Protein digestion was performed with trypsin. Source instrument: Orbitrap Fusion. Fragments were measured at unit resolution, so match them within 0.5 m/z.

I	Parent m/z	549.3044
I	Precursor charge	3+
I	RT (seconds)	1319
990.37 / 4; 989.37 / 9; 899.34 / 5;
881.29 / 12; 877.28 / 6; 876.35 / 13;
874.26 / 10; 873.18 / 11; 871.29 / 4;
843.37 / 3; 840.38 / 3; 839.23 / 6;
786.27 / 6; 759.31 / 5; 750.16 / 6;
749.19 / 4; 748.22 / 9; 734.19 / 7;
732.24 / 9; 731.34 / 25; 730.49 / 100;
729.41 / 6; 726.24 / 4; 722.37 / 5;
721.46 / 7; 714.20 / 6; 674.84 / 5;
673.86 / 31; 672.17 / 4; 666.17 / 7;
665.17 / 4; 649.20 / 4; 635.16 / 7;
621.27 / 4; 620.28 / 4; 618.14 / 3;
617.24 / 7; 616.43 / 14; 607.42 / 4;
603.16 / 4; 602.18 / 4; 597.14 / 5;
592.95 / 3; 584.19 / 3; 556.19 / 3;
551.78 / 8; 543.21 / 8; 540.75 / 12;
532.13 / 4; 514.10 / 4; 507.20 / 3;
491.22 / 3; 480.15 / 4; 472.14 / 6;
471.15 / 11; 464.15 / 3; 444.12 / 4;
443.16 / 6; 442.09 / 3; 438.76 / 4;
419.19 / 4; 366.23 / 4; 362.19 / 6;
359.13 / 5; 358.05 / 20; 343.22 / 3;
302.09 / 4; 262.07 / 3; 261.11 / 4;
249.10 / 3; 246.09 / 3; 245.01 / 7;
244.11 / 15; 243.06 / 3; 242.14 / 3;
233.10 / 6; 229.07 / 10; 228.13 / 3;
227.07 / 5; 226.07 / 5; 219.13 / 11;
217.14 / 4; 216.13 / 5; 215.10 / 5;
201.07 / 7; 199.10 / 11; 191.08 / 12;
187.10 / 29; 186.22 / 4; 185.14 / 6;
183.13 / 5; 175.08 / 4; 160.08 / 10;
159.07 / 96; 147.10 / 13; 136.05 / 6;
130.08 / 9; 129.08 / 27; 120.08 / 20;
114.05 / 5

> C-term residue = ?
Lysine [K].

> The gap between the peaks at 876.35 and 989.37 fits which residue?
Observed 113.02, residue mass 113.08, matched to leucine or isoleucine (L/I).

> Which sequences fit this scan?
SVLDEIIKQEESKK, probability 99%

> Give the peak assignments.
147.10 = y1; 362.19 = y3; 491.22 = y4; 620.28 = y5; 748.22 = y6; 876.35 = y7; 989.37 = y8; 551.78 = y9++; 616.43 = y10++; 673.86 = y11++; 730.49 = y12++; 187.10 = b2; 129.08 = y1-H2O; 159.07 = a2; 749.19 = y6 13C; 877.28 = y7 13C; 990.37 = y8 13C

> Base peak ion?
m/z: 730.49 | Ion: y12++ | Description: the last 12 residues (LDEIIKQEESKK), charge 2+

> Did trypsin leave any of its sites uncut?
2 altogether: after K8 and K13.

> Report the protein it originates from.
RE65257p (kin17, Q8SXR2, Drosophila melanogaster), residues 253 to 266.